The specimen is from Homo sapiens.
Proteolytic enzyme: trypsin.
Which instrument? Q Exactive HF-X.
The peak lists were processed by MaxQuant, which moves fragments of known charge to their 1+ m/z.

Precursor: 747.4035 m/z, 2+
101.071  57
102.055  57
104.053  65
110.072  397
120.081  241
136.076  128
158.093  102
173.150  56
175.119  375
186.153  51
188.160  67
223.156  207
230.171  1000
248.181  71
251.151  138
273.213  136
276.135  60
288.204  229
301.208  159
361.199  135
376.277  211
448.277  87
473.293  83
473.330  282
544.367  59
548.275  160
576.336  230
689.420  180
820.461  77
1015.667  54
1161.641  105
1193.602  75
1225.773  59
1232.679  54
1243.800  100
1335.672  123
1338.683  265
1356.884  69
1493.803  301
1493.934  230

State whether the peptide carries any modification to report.
Yes, it carries a TMT 6/10/11-plex tag on the N-terminus.

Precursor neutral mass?
1492.792 Da, found by subtracting 1.00728 from the m/z and multiplying the difference by 2.

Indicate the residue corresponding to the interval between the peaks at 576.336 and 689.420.
They sit 113.084 apart, and that matches leucine or isoleucine (L/I) (residue mass 113.084).

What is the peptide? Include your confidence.
1. [+229.1629]-AFQIMQEELR (0.99)

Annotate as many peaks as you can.
175.119 = y1 | 288.204 = y2 | 1193.602 = y9 | 301.208 = b1 | 448.277 = b2 | 576.336 = b3 | 689.420 = b4 | 820.461 = b5 | 158.093 = y1-NH3 | 273.213 = a1 | 1493.803 = parent | 101.071 = imm Q | 102.055 = imm E | 104.053 = imm M | 120.081 = imm F | 230.171 = cleaved tag

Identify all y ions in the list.
y1, y2 and y9.

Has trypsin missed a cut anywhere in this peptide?
Missed cleavages: none.

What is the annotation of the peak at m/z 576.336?
The ion b3 accounts for m/z 576.336: the first 3 residues (AFQ), charge 1+.